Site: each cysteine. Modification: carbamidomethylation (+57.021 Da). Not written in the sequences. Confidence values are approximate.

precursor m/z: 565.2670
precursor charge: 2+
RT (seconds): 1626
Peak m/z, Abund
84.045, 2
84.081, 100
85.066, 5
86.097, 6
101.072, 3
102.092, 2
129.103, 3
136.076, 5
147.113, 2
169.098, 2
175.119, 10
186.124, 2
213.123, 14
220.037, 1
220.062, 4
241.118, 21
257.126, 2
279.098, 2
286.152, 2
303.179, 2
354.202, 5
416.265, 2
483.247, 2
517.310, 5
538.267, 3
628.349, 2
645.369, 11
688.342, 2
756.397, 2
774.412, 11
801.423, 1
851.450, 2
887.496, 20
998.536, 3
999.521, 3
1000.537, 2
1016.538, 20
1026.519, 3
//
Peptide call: YDANKSFER (0.90)
Modifications: none
Molecular formula: C49H72N14O17
Precursor mass error: -0.5 ppm
Share of listed intensity explained: 44%
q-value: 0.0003
Peak annotations: 84.081 = immonium K-NH3, 175.119 = y(1), 136.076 = immonium Y, 538.267 = y(4), 286.152 = y(2)-H2O, 279.098 = b(2), 851.450 = y(7), 84.045 = immonium E-H2O

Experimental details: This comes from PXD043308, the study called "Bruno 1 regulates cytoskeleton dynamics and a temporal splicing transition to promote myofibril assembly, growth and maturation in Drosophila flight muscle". The sample originates from Drosophila melanogaster. The protease used was trypsin. How were the spectra acquired? On Q Exactive HF, using HCD.